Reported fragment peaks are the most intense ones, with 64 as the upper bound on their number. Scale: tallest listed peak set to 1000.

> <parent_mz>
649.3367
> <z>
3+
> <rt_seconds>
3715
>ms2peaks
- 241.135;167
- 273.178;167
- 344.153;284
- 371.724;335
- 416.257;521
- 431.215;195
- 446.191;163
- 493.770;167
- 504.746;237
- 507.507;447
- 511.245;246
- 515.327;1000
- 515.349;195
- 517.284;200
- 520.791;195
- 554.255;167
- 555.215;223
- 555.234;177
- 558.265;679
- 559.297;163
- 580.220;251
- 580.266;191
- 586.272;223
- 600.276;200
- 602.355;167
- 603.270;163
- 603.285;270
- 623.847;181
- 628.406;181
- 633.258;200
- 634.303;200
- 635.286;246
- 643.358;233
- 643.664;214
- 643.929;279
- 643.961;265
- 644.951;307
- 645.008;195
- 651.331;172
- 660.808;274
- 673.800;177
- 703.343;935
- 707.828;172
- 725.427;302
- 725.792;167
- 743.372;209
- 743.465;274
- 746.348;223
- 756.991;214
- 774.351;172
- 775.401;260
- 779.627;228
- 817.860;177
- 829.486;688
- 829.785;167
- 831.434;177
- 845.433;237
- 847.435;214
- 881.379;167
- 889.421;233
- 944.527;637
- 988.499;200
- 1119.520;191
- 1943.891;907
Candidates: {"KQPYGEWLDSNLVQLR": "confident, 99%"}
Monoisotopic mass: 1945.0058 Da | Precursor error: -9.0 ppm | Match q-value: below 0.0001 | Neutral mass: 1944.988 Da
Marked peaks: y3 416.26, y4 515.33, y5 628.41, y7 829.49, y8 944.53, y14++ 845.43, b4 517.28, b6 703.34, b7 889.42, y6-NH3 725.43, y9-NH3++ 520.79, b12-NH3++ 707.83, prec-NH3+++ 643.66, int(PYGEWL) 746.35

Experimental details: Proteins were proteolysed with trypsin.